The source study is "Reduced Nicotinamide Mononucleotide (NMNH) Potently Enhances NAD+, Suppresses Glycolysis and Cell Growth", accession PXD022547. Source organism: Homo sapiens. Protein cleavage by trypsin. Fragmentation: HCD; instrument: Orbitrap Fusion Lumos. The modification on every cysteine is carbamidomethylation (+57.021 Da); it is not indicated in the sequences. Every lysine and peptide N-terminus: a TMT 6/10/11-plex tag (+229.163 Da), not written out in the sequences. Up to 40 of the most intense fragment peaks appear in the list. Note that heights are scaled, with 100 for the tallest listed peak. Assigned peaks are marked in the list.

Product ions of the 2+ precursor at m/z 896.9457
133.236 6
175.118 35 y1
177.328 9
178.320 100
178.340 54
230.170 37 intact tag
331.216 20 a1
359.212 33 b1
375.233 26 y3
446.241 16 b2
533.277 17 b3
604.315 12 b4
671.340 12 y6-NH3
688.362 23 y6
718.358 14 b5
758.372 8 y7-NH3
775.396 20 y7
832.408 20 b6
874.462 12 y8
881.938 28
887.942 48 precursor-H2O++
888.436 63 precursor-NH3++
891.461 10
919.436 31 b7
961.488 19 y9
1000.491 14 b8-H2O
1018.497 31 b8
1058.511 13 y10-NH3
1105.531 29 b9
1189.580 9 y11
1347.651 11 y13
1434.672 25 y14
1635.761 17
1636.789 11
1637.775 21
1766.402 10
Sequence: ESSANNSVSPSESLR
Est. probability: 99%
Alternative assignments: n/a
Theoretical neutral mass: 1791.8802 Da
Backbone bonds with an ion: 11 of 14
Protein: Transducin-like enhancer protein 3 (TLE3, Q04726)
Location: 195-209